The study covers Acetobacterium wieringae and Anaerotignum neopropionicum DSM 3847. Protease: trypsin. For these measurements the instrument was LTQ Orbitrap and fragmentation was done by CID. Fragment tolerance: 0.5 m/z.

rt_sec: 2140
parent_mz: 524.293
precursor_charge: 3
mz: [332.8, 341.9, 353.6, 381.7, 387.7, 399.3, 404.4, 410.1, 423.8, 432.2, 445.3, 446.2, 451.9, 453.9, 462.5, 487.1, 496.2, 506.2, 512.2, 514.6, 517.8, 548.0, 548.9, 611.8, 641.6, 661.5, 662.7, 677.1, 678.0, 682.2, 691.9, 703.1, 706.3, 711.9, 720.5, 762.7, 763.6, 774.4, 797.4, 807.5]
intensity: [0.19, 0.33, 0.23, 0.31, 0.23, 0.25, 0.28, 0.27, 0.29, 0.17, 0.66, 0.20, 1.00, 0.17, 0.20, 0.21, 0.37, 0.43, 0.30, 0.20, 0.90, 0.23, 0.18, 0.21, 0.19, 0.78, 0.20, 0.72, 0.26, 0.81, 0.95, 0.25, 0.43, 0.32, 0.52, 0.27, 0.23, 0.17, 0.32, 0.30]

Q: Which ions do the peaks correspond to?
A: 332.8 (y7-H2O²⁺), 341.9 (y7²⁺), 387.7 (b7²⁺), 399.3 (y8²⁺), 404.4 (b11³⁺), 445.3 (b8²⁺), 512.2 (y10²⁺), 641.6 (b12²⁺), 661.5 (b6), 662.7 (b6 iso1), 682.2 (y7), 691.9 (b13²⁺), 720.5 (b14²⁺), 774.4 (b7), 797.4 (y8)

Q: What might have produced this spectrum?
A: SHLPIIIDPSHATGL - 0.99

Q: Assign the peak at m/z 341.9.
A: What appears at m/z 341.9 is y7²⁺, namely the last 7 residues (PSHATGL), charge 2+.

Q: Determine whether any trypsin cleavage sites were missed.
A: No, none.